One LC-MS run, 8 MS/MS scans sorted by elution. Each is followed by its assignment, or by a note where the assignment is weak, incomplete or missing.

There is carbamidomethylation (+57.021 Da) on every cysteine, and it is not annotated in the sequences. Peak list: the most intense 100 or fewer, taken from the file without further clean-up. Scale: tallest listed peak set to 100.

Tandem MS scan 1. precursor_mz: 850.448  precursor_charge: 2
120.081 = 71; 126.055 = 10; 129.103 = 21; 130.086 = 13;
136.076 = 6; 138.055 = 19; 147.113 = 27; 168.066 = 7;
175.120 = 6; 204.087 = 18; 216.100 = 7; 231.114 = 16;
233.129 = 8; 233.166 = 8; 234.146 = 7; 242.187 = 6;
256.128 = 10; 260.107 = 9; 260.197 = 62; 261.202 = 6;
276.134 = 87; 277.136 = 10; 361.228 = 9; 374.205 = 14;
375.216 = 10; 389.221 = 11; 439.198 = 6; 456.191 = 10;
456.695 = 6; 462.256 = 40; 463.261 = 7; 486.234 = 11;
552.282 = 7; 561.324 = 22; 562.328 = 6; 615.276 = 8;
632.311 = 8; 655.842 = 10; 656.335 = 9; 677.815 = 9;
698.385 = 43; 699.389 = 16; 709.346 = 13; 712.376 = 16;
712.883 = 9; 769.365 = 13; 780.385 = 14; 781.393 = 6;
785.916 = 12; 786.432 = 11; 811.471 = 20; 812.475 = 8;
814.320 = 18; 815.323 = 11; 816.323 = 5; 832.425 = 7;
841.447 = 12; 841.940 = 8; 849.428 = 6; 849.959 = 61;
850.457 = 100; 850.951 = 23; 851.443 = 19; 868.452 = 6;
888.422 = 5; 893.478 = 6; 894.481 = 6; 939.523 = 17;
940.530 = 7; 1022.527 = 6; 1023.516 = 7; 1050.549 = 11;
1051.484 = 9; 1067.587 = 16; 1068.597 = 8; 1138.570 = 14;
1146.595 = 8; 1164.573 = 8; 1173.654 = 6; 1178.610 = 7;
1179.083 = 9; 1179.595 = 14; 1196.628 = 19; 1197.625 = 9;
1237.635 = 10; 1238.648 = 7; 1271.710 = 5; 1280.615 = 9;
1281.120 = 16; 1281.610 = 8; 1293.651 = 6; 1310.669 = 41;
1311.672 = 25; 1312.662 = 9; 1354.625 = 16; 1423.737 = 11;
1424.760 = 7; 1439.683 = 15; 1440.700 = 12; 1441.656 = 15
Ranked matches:
1. GAFLNEQQIHVSDIK at M+1 | 99%
Backbone bonds with an ion: 12 of 14
Protein: Inositol-1-monophosphatase (PSYICH_LOCUS8652, A0A9P0CXH8)
Organism: Psylliodes chrysocephalus
Matched peaks: 120.081 Imm-F, 129.103 y_1-H2O, 130.086 y_1-NH3, 147.113 y_1, 242.187 y_2-H2O, 260.197 y_2, 261.202 y_2 iso1, 276.134 b_3, 277.136 b_3 iso1, 389.221 b_4, 462.256 y_4, 463.261 y_4 iso1, 486.234 b_5-NH3, 561.324 y_5, 562.328 y_5 iso1, 615.276 b_6-NH3, 632.311 b_6, 655.842 y_11^2, 698.385 y_6, 699.389 y_6 iso1, 712.376 y_12^2, 712.883 y_12^2 iso1, 785.916 y_13^2, 811.471 y_7, 812.475 y_7 iso1, 888.422 b_8, 939.523 y_8, 940.530 y_8 iso1, 1050.549 y_9-NH3, 1067.587 y_9, 1068.597 y_9 iso1, 1138.570 b_10, 1178.610 y_10-H2O, 1196.628 y_10, 1197.625 y_10 iso1, 1237.635 b_11, 1238.648 b_11 iso1, 1293.651 y_11-NH3, 1310.669 y_11, 1311.672 y_11 iso1, 1439.683 b_13

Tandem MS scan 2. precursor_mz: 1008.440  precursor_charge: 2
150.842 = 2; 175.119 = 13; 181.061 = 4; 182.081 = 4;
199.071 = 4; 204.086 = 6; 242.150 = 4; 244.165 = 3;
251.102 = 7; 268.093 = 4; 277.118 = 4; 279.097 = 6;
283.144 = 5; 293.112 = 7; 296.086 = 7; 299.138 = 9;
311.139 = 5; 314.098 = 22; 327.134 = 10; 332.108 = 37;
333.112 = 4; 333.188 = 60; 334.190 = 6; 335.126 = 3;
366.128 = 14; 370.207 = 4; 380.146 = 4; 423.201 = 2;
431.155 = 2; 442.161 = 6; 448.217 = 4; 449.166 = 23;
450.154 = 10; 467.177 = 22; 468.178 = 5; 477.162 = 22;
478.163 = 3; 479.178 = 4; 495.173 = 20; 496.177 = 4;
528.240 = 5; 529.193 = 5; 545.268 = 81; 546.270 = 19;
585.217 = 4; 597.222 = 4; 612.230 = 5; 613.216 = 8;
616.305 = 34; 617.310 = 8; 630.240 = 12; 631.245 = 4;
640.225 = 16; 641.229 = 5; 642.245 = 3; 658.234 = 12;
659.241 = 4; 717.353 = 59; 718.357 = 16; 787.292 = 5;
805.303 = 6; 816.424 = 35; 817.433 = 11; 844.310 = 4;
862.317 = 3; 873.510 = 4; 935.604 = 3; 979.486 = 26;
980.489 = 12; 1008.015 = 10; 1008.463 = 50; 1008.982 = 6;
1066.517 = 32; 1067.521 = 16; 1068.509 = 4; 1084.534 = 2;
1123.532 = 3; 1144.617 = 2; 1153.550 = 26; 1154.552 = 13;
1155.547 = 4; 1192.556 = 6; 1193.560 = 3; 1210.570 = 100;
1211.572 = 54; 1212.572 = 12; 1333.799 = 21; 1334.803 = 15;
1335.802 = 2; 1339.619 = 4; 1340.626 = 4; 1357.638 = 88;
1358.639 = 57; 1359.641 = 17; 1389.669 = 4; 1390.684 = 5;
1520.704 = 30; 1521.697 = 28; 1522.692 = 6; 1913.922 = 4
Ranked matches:
1. ESDYYFGSSYVTAPN[Deamidated]GTR at M+1 | 80%
Matched peaks: 175.119 y_1, 199.071 b_2-H2O, 251.102 int(SY), 279.097 int(DY), 283.144 int(YF-CO), 299.138 int(YY-CO), 311.139 int(YF), 314.098 b_3-H2O, 327.134 int(YY), 332.108 b_3, 333.112 b_3 iso1, 333.188 y_3, 334.190 y_3 iso1, 366.128 int(SDY), 442.161 int(DYY), 448.217 y_4, 467.177 a_4, 468.178 a_4 iso1, 477.162 b_4-H2O, 478.163 b_4-H2O iso1, 495.173 b_4, 496.177 b_4 iso1, 528.240 y_5-NH3, 529.193 int(SDYY), 545.268 y_5, 546.270 y_5 iso1, 616.305 y_6, 617.310 y_6 iso1, 630.240 a_5, 631.245 a_5 iso1, 640.225 b_5-H2O, 641.229 b_5-H2O iso1, 658.234 b_5, 659.241 b_5 iso1, 717.353 y_7, 718.357 y_7 iso1, 787.292 b_6-H2O, 805.303 b_6, 816.424 y_8, 817.433 y_8 iso1, 844.310 b_7-H2O, 979.486 y_9, 980.489 y_9 iso1, 1066.517 y_10, 1067.521 y_10 iso1, 1153.550 y_11, 1154.552 y_11 iso1, 1155.547 y_11 iso2, 1192.556 y_12-H2O, 1193.560 y_12-H2O iso1, 1210.570 y_12, 1211.572 y_12 iso1, 1212.572 y_12 iso2, 1339.619 y_13-H2O, 1340.626 y_13-H2O iso1, 1357.638 y_13, 1358.639 y_13 iso1, 1359.641 y_13 iso2, 1520.704 y_14, 1521.697 y_14 iso1, 1522.692 y_14 iso2

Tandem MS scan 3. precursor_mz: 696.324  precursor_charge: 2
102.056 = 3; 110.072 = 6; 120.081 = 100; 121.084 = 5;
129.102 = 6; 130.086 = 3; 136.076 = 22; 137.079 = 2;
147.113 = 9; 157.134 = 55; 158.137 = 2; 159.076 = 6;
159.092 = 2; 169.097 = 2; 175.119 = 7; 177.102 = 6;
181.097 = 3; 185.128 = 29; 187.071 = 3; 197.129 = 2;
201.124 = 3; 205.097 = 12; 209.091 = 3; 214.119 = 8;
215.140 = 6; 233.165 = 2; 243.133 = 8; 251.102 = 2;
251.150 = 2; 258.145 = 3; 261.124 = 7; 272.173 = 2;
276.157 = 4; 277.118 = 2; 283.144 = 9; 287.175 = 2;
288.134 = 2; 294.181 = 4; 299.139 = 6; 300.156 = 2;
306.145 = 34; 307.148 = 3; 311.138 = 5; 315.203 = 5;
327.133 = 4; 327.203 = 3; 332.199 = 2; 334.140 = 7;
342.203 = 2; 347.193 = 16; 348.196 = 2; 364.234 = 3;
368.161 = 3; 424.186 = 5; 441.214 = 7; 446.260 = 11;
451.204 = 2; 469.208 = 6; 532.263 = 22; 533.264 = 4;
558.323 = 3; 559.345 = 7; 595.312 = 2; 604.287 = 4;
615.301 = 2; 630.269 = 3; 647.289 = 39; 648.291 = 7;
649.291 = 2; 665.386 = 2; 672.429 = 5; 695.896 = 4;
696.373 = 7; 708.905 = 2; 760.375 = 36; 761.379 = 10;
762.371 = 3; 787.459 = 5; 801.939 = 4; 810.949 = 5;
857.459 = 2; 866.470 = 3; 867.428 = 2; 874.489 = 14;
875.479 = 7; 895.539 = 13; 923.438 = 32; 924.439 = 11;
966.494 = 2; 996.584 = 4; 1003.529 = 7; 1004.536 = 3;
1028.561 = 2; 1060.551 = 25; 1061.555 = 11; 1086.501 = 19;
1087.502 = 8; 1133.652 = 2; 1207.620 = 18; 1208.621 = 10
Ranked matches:
1. TGFYYLN[Deamidated]GNWR | 99%
Backbone bonds with an ion: 7 of 10
Protein: Papilin (PSYICH_LOCUS11658, A0A9P0D704)
Organism: Psylliodes chrysocephalus
Matched peaks: 120.081 Imm-F, 121.084 Imm-F iso1, 136.076 Imm-Y, 137.079 Imm-Y iso1, 159.076 b_2, 159.092 Imm-W, 175.119 y_1, 177.102 int(GF-CO), 205.097 int(GF), 283.144 int(FY-CO), 288.134 b_3-H2O, 299.139 int(YY-CO), 306.145 b_3, 307.148 b_3 iso1, 311.138 int(FY), 327.133 int(YY), 368.161 int(GFY), 441.214 a_4, 469.208 b_4, 532.263 y_4, 533.264 y_4 iso1, 630.269 y_5-NH3, 647.289 y_5, 648.291 y_5 iso1, 649.291 y_5 iso2, 760.375 y_6, 761.379 y_6 iso1, 923.438 y_7, 924.439 y_7 iso1, 1086.501 y_8, 1087.502 y_8 iso1

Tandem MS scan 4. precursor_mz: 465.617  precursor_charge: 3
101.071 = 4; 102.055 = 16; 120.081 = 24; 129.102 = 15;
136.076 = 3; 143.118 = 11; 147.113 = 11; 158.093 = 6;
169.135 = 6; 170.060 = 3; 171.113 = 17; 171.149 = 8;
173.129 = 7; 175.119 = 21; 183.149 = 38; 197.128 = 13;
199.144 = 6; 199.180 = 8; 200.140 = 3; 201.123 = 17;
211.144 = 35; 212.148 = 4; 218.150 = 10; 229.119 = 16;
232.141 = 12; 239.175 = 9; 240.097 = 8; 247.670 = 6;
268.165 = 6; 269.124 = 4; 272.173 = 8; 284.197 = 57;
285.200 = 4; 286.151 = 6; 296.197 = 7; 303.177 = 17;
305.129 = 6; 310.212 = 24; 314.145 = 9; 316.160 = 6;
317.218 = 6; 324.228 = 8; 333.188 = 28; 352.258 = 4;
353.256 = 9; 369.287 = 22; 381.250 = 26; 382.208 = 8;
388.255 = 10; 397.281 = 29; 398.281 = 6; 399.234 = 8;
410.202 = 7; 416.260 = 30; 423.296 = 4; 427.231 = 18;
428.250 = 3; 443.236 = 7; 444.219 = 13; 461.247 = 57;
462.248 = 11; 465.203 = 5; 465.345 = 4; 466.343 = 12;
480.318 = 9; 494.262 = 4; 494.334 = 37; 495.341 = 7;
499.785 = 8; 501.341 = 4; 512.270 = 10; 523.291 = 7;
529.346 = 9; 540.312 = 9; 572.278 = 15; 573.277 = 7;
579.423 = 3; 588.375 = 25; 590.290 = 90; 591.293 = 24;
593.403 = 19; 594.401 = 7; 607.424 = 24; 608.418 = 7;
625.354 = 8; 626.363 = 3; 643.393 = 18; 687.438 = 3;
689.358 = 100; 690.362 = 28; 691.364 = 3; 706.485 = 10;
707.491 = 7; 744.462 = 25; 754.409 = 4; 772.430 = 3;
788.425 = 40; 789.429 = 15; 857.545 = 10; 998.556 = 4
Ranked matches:
1. IGLIPIVVEQTGR | 99%
Backbone bonds with an ion: 11 of 12
Protein: ATP-dependent Clp protease proteolytic subunit (PSYICH_LOCUS4541, A0A9P0GB64)
Organism: Psylliodes chrysocephalus
Matched peaks: 101.071 Imm-Q, 102.055 Imm-E, 143.118 a_2, 158.093 y_1-NH3, 171.113 b_2, 171.149 int(VV-CO), 175.119 y_1, 183.149 int(IP-CO), 199.144 int(VV), 201.123 int(VE-CO), 211.144 int(IP), 212.148 int(IP) iso1, 229.119 int(VE), 232.141 y_2, 284.197 b_3, 285.200 b_3 iso1, 310.212 int(PIV), 316.160 y_3-NH3, 324.228 int(LIP), 333.188 y_3, 369.287 a_4, 381.250 int(GLIP), 397.281 b_4, 398.281 b_4 iso1, 423.296 int(IPIV), 443.236 y_4-H2O, 444.219 y_4-NH3, 461.247 y_4, 462.248 y_4 iso1, 494.334 b_5, 495.341 b_5 iso1, 499.785 y_9^2, 572.278 y_5-H2O, 573.277 y_5-H2O iso1, 579.423 a_6, 590.290 y_5, 591.293 y_5 iso1, 607.424 b_6, 689.358 y_6, 690.362 y_6 iso1, 691.364 y_6 iso2, 706.485 b_7, 707.491 b_7 iso1, 788.425 y_7, 789.429 y_7 iso1, 998.556 y_9

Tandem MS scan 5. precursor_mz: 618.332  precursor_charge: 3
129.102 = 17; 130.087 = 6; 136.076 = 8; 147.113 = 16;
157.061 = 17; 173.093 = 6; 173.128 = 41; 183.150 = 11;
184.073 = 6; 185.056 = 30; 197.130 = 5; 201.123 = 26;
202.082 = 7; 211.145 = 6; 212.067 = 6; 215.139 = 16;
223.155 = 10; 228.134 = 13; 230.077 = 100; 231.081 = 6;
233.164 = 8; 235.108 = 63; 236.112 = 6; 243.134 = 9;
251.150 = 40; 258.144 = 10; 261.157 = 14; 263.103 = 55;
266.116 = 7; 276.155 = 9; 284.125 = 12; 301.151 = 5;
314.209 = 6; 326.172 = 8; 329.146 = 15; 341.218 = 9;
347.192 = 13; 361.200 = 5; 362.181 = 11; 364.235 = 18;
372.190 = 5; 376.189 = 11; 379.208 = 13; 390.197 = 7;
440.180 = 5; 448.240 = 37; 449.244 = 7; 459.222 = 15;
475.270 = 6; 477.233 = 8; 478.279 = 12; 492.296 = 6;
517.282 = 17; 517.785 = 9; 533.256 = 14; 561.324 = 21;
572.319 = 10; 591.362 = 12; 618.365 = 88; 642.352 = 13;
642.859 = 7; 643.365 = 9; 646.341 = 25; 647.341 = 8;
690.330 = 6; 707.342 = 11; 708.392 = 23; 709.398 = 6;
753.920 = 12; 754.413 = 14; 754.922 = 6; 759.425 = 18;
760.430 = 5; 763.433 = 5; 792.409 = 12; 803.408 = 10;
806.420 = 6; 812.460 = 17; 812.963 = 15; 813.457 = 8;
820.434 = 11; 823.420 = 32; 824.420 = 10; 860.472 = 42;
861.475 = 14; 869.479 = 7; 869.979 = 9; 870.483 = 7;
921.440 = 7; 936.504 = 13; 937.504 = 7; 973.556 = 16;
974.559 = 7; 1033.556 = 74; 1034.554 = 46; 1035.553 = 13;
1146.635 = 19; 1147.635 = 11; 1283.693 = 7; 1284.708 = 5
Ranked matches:
1. NN[Deamidated]VQIHLPLDFITAEK | 75%
2. N[Deamidated]NVQIHLPLDFITAEK | 20%
Protein: Phosphoglycerate kinase (PSYICH_LOCUS11783, A0A9P0D9P9)
Organism: Psylliodes chrysocephalus
Matched peaks, assuming the first: 129.102 y_1-H2O, 130.087 y_1-NH3, 147.113 y_1, 173.093 int(TA), 183.150 int(LP-CO), 197.130 int(IT-H2O), 202.082 a_2, 211.145 int(LP), 212.067 b_2-H2O, 215.139 int(IT), 223.155 int(IH-CO), 228.134 int(VQ), 230.077 b_2, 231.081 b_2 iso1, 235.108 int(DF-CO), 236.112 int(DF-CO) iso1, 251.150 int(IH), 258.144 y_2-H2O, 263.103 int(DF), 276.155 y_2, 301.151 a_3, 326.172 int(PLD), 329.146 b_3, 341.218 int(VQI), 347.192 y_3, 364.235 int(IHL), 376.189 int(LDF), 379.208 int(QIH), 440.180 b_4-NH3, 448.240 y_4, 449.244 y_4 iso1, 477.233 int(DFIT), 478.279 int(VQIH), 492.296 int(QIHL), 517.282 y_9^2, 517.785 y_9^2 iso1, 561.324 y_5, 642.352 y_11^2, 642.859 y_11^2 iso1, 643.365 y_11^2 iso2, 707.342 b_6, 708.392 y_6, 709.398 y_6 iso1, 753.920 y_13-H2O^2, 754.413 y_13-NH3^2, 754.922 y_13-NH3^2 iso1, 803.408 b_7-NH3, 812.460 y_14^2, 812.963 y_14^2 iso1, 813.457 y_14^2 iso2, 820.434 b_7, 823.420 y_7, 824.420 y_7 iso1, 869.979 y_15^2, 870.483 y_15^2 iso1, 936.504 y_8, 937.504 y_8 iso1, 1033.556 y_9, 1034.554 y_9 iso1, 1035.553 y_9 iso2, 1146.635 y_10, 1147.635 y_10 iso1, 1283.693 y_11, 1284.708 y_11 iso1

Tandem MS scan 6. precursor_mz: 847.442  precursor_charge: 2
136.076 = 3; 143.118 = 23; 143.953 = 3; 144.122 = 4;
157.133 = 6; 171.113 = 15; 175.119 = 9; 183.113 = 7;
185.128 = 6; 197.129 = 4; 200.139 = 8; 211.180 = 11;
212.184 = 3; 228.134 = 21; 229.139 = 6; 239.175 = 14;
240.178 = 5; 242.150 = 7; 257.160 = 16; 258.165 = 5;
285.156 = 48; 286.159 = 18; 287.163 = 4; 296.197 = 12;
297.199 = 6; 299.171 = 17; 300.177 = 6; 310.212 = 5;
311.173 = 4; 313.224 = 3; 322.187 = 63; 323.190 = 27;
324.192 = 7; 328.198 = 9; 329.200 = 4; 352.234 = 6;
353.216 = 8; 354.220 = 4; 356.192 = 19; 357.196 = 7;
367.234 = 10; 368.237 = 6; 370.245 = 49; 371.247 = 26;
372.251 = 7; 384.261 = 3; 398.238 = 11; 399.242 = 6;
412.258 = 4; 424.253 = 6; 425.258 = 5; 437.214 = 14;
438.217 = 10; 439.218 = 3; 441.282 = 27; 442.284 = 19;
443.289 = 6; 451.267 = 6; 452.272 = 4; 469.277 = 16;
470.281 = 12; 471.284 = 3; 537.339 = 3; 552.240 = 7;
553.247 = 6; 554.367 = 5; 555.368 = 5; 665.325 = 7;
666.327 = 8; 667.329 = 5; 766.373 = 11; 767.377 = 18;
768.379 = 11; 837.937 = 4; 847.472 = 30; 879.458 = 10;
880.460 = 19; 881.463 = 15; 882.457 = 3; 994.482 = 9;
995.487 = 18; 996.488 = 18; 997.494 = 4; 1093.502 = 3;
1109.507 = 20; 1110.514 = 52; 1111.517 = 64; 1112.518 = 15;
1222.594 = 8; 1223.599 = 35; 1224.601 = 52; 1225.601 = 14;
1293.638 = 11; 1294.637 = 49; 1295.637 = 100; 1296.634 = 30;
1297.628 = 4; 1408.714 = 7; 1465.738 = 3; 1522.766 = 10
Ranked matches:
1. GLGGIAIDDLTLDDFR at M+3 | 99%
Backbone bonds with an ion: 14 of 15
Protein: GH18 domain-containing protein (PSYICH_LOCUS14919, A0A9P0D8C6)
Organism: Psylliodes chrysocephalus
Matched peaks: 143.118 a_2, 144.122 a_2 iso1, 171.113 b_2, 175.119 y_1, 200.139 a_3, 228.134 b_3, 229.139 b_3 iso1, 242.150 int(GIA), 257.160 a_4, 258.165 a_4 iso1, 285.156 b_4, 286.159 b_4 iso1, 287.163 b_4 iso2, 299.171 int(GGIA), 300.177 int(GGIA) iso1, 322.187 y_2, 323.190 y_2 iso1, 324.192 y_2 iso2, 370.245 a_5, 371.247 a_5 iso1, 372.251 a_5 iso2, 398.238 b_5, 399.242 b_5 iso1, 437.214 y_3, 441.282 a_6, 451.267 b_6-H2O, 469.277 b_6, 552.240 y_4, 553.247 y_4 iso1, 665.325 y_5, 666.327 y_5 iso1, 667.329 y_5 iso2, 766.373 y_6, 767.377 y_6 iso1, 768.379 y_6 iso2, 879.458 y_7, 880.460 y_7 iso1, 881.463 y_7 iso2, 994.482 y_8, 995.487 y_8 iso1, 996.488 y_8 iso2, 997.494 y_8 iso3, 1109.507 y_9, 1110.514 y_9 iso1, 1111.517 y_9 iso2, 1112.518 y_9 iso3, 1222.594 y_10, 1223.599 y_10 iso1, 1224.601 y_10 iso2, 1225.601 y_10 iso3, 1293.638 y_11, 1294.637 y_11 iso1, 1295.637 y_11 iso2, 1296.634 y_11 iso3

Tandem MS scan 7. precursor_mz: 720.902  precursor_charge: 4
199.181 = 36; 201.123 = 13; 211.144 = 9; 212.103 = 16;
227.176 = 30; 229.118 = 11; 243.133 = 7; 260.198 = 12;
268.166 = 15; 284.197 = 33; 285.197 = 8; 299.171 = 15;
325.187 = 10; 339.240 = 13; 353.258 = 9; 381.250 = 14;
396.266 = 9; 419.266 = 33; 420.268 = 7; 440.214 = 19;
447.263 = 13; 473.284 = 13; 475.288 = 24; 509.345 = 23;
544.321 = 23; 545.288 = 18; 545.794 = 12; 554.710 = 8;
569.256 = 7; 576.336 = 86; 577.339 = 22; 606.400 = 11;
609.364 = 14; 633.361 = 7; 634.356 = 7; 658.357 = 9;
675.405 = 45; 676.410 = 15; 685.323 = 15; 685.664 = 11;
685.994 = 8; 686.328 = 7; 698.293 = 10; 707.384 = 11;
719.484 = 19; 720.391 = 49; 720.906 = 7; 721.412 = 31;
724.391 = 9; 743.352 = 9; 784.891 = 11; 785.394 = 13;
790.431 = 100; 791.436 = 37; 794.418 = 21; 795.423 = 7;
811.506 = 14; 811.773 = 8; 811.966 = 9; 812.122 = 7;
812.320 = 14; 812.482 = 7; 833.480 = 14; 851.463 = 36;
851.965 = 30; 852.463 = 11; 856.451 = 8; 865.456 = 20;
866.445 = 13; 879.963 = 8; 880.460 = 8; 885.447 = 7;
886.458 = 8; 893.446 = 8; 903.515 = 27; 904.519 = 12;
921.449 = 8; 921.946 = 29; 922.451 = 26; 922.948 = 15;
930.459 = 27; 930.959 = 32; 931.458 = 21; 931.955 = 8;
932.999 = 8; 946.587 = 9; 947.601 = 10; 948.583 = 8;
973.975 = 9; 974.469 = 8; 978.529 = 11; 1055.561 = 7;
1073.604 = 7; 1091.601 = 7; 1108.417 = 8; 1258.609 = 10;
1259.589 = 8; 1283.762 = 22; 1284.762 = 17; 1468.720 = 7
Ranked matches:
1. LLGYPNLDEENPLKPLGILDVTTNIK at M+1 | 90%
2. LLGYPNLDEEN[Deamidated]PLKPLGILDVTTNIK | 5%
Backbone bonds with an ion: 16 of 25
Protein: Glucose-methanol-choline oxidoreductase N-terminal domain-containing protein (PSYICH_LOCUS9199, A0A9P0CQW4)
Organism: Psylliodes chrysocephalus
Matched peaks, assuming the first: 199.181 a_2, 201.123 int(VT), 211.144 int(PL), 212.103 int(PN), 227.176 b_2, 229.118 int(LD), 260.198 y_2, 268.166 int(PLG), 284.197 b_3, 285.197 b_3 iso1, 325.187 int(PNL), 339.240 int(PLK), 381.250 int(PLGI), 419.266 a_4, 420.268 a_4 iso1, 440.214 int(PNLD), 447.263 b_4, 475.288 y_4, 544.321 b_5, 569.256 int(PNLDE), 576.336 y_5, 577.339 y_5 iso1, 606.400 int(PLKPLG), 609.364 int(PLGILD), 658.357 b_6, 675.405 y_6, 676.410 y_6 iso1, 790.431 y_7, 791.436 y_7 iso1, 811.506 y_15^2, 811.773 y_22^3, 886.458 b_8, 903.515 y_8, 904.519 y_8 iso1, 1073.604 y_10, 1258.609 b_11, 1283.762 y_12, 1284.762 y_12 iso1, 1468.720 b_13

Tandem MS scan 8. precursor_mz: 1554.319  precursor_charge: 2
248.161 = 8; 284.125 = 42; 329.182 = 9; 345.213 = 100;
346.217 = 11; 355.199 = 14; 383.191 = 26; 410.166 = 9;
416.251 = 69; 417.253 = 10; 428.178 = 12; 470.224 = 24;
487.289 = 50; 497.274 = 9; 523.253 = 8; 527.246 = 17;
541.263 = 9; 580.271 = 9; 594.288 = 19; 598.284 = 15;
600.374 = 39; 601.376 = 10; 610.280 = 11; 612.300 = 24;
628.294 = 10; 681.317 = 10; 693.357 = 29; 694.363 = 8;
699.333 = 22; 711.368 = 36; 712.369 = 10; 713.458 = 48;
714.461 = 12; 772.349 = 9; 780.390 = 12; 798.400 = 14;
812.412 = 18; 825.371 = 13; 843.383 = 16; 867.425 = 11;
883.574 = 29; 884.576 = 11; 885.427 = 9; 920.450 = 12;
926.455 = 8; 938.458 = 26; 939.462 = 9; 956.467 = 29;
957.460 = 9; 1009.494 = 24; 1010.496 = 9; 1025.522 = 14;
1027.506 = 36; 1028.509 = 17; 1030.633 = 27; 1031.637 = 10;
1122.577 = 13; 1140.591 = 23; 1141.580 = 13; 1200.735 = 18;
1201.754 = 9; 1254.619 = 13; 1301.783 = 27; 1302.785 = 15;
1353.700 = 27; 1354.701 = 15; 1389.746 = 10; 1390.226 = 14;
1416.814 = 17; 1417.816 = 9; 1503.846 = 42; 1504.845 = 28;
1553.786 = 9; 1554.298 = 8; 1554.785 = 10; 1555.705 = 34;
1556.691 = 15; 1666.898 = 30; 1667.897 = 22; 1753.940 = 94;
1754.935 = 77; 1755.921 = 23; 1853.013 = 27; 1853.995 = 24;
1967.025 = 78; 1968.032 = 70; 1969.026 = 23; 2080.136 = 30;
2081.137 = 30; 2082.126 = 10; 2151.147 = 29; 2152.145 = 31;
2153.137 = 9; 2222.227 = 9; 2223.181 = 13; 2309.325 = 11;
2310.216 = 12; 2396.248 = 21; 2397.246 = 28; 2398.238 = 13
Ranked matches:
1. AIGSPADVSSAAINVSYSDTGLFGILLAAPTK at M+1 | 99%
Backbone bonds with an ion: 24 of 31
Protein: Cytochrome b-c1 complex subunit 2, mitochondrial (PSYICH_LOCUS1411, A0A9P0G6Y1)
Organism: Psylliodes chrysocephalus
Matched peaks: 248.161 y_2, 284.125 int(PAD), 329.182 b_4, 345.213 y_3, 346.217 y_3 iso1, 355.199 int(IGSP), 383.191 int(PADV), 416.251 y_4, 417.253 y_4 iso1, 470.224 int(PADVS), 487.289 y_5, 497.274 b_6, 594.288 b_7-H2O, 600.374 y_6, 601.376 y_6 iso1, 612.300 b_7, 693.357 b_8-H2O, 694.363 b_8-H2O iso1, 711.368 b_8, 712.369 b_8 iso1, 713.458 y_7, 714.461 y_7 iso1, 780.390 b_9-H2O, 798.400 b_9, 867.425 b_10-H2O, 883.574 y_9, 884.576 y_9 iso1, 885.427 b_10, 938.458 b_11-H2O, 939.462 b_11-H2O iso1, 956.467 b_11, 1009.494 b_12-H2O, 1010.496 b_12-H2O iso1, 1027.506 b_12, 1028.509 b_12 iso1, 1030.633 y_10, 1031.637 y_10 iso1, 1122.577 b_13-H2O, 1140.591 b_13, 1200.735 y_12, 1254.619 b_14, 1301.783 y_13, 1302.785 y_13 iso1, 1353.700 b_15, 1354.701 b_15 iso1, 1389.746 y_28^2, 1416.814 y_14, 1417.816 y_14 iso1, 1503.846 y_15, 1504.845 y_15 iso1, 1666.898 y_16, 1667.897 y_16 iso1, 1753.940 y_17, 1754.935 y_17 iso1, 1853.013 y_18, 2080.136 y_20, 2081.137 y_20 iso1, 2082.126 y_20 iso2, 2151.147 y_21, 2152.145 y_21 iso1, 2153.137 y_21 iso2, 2222.227 y_22, 2396.248 y_24, 2397.246 y_24 iso1, 2398.238 y_24 iso2

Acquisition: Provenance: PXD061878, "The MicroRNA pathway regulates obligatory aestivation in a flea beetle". The sample was obtained from Psylliodes chrysocephalus. Conditions of this sample: material: whole body, adult females (pool of 4). The enzyme used for digestion was trypsin. The fragmentation method was HCD, and the measurements were made on Q Exactive.